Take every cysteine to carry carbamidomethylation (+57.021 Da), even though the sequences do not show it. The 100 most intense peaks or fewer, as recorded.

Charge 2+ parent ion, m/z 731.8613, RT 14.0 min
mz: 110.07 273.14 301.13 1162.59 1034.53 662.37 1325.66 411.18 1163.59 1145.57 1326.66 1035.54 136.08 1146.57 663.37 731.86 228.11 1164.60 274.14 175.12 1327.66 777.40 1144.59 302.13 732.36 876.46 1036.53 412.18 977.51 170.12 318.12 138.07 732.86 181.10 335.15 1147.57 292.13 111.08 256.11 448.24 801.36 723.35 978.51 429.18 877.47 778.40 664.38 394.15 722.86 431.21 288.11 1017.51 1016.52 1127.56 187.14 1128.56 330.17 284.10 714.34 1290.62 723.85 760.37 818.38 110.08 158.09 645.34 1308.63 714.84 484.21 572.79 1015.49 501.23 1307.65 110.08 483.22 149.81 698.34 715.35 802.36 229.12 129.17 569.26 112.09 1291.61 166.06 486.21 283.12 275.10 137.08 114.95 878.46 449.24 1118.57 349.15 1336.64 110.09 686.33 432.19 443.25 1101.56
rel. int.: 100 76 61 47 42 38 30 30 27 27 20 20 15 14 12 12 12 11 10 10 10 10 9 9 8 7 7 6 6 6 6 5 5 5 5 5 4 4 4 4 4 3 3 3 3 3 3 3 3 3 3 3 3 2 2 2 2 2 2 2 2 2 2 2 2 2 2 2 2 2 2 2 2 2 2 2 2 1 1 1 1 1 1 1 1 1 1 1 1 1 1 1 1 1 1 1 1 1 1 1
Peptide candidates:
1. HYQGTVDK[+86.0368]LCR | highly likely, 90%
Modified residues: hydroxyisobutyrylation on K8
Elemental formula: C62H99N19O20S
Monoisotopic mass: 1461.7034 Da
Matched intensity: 89%
Bonds covered: 10 of 10
Protein match: Syntaxin-binding protein 1 (Stxbp1, O08599)
Position in protein: 357-367
Species: Mus musculus
Observed mass: 1461.708 Da
Order not shown by the fragments: none
Marked peaks: y1 (175.12) | y2 (335.15) | y3 (448.24) | y4 (662.37) | y5 (777.40) | y6 (876.46) | y7 (977.51) | y8 (1034.53) | y9 (1162.59) | y10 (1325.66) | b2 (301.13) | b4 (486.21) | b6 (686.33) | b7 (801.36) | b8 (1015.49) | y1-NH3 (158.09) | y2-NH3 (318.12) | y3-NH3 (431.21) | y4-NH3 (645.34) | y5-NH3 (760.37) | y8-H2O (1016.52) | y8-NH3 (1017.51) | y9-H2O (1144.59) | y9-NH3 (1145.57) | y9-H2O^2+ (572.79) | y10-H2O (1307.65) | y10-NH3 (1308.63) | b2-H2O (283.12) | b3-H2O (411.18) | a2 (273.14) | precursor-H2O^2+ (722.86) | precursor-NH3^2+ (723.35) | precursor^2+ (731.86) | internal YQ (292.13) | internal DK[+86.0368] (330.17) | internal YQG (349.15) | internal DK[+86.0368]L (443.25) | imm(H) (110.07) | imm(R-NH3) (112.09) | imm(Y) (136.08) | imm(Y) iso1 (137.08) | a2 iso1 (274.14) | b2 iso1 (302.13) | b3-H2O iso1 (412.18) | y3 iso1 (449.24) | y4 iso1 (663.37) | y4 iso2 (664.38) | precursor-NH3^2+ iso1 (723.85) | precursor^2+ iso1 (732.36) | precursor^2+ iso2 (732.86) | y5 iso1 (778.40) | b7 iso1 (802.36) | y6 iso1 (877.47) | y6 iso2 (878.46) | y7 iso1 (978.51) | y8 iso1 (1035.54) | y8 iso2 (1036.53) | y9-NH3 iso1 (1146.57) | y9-NH3 iso2 (1147.57) | y9 iso1 (1163.59) | y9 iso2 (1164.60) | y10 iso1 (1326.66) | y10 iso2 (1327.66)

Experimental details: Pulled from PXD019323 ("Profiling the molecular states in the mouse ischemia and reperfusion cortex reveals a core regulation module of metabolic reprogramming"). Origin (species): Mus musculus. Digestion was done with trypsin. Acquisition: HCD on Q Exactive Plus.